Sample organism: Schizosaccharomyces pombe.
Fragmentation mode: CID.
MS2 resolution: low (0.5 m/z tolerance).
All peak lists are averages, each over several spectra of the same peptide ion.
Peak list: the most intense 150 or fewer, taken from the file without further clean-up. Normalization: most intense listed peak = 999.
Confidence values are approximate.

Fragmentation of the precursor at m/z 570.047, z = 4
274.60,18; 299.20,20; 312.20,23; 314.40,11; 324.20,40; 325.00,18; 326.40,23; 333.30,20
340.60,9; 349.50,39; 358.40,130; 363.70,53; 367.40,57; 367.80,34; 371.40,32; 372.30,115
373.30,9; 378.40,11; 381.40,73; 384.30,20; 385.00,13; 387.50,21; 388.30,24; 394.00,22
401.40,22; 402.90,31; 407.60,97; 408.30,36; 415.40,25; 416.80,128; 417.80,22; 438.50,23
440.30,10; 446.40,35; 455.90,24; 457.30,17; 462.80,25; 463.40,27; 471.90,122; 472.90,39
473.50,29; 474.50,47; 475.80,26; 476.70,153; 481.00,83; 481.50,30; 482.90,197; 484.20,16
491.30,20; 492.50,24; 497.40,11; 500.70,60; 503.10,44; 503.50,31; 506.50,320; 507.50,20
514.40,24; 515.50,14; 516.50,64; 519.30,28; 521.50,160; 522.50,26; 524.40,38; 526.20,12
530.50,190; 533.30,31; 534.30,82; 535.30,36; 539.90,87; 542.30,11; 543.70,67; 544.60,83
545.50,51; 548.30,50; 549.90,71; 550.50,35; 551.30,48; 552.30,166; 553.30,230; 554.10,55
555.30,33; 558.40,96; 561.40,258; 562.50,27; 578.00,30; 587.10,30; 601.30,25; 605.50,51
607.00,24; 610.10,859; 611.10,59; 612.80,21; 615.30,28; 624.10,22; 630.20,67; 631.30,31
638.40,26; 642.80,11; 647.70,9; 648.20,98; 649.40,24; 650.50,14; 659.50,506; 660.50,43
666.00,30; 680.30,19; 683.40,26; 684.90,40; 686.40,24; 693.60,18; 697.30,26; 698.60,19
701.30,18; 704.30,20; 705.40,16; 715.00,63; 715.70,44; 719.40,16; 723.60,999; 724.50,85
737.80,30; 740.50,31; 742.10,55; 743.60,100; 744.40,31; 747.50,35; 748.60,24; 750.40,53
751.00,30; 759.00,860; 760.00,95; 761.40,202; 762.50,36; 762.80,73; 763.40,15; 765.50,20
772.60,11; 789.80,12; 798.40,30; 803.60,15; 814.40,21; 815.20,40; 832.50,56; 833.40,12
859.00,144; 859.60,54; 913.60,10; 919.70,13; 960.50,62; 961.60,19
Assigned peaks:
553.30,y9^2+
610.10,y10^2+
659.50,y11^2+
723.60,y12^2+
482.90,y12^3+
759.00,y13^2+
506.50,y13^3+
859.00,y15^2+
561.40,b5
648.20,b6
761.40,b7
832.50,b8
416.80,b8^2+
960.50,b9
481.00,b9^2+
530.50,b10^2+
521.50,b10-H2O^2+
562.50,b5 iso1
833.40,b8 iso1
961.60,b9 iso1
Top candidate: KGM[Oxidation]IDSLAQVLTELDENEKK (0.99)
Formula: C96H165N25O36S
Calculated monoisotopic mass: 2276.1570 Da
Explained intensity: 52%
Bonds covered: 7 of 19
Taxon: Schizosaccharomyces pombe